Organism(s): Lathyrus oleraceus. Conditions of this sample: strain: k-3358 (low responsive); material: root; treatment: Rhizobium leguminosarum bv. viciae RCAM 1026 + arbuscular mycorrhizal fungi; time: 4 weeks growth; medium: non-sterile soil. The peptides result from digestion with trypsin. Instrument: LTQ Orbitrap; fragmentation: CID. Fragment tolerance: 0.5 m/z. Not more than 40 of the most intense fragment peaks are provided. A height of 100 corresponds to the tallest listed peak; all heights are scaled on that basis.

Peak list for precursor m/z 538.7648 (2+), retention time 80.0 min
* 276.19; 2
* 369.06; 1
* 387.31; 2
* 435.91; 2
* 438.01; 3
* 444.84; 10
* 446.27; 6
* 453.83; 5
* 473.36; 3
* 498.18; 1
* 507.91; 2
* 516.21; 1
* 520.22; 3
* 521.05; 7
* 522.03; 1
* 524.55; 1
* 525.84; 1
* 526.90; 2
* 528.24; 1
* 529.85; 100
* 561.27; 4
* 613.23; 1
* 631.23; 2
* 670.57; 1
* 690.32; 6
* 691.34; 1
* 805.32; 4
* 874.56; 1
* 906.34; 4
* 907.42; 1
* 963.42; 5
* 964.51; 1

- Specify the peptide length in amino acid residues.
  It has 10 residues.

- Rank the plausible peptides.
  1. IGTDEDGLTR (0.99)

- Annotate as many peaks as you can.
  276.19 y2; 446.27 y4; 561.27 y5; 690.32 y6; 805.32 y7; 906.34 y8; 453.83 y8++; 963.42 y9; 516.21 b5; 631.23 b6; 444.84 y8-H2O++; 473.36 y9-H2O++; 529.85 precursor-H2O++; 691.34 y6 iso1; 907.42 y8 iso1; 964.51 y9 iso1

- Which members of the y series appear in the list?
  y2, y4, y5, y6, y7, y8 and y9.

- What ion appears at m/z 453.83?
  The peak at m/z 453.83 belongs to y8++, i.e. the last 8 residues (TDEDGLTR), charge 2+.

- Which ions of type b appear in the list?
  b5 and b6.

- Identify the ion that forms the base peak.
  The ion precursor-H2O++ accounts for m/z 529.85: the whole peptide after loss of water.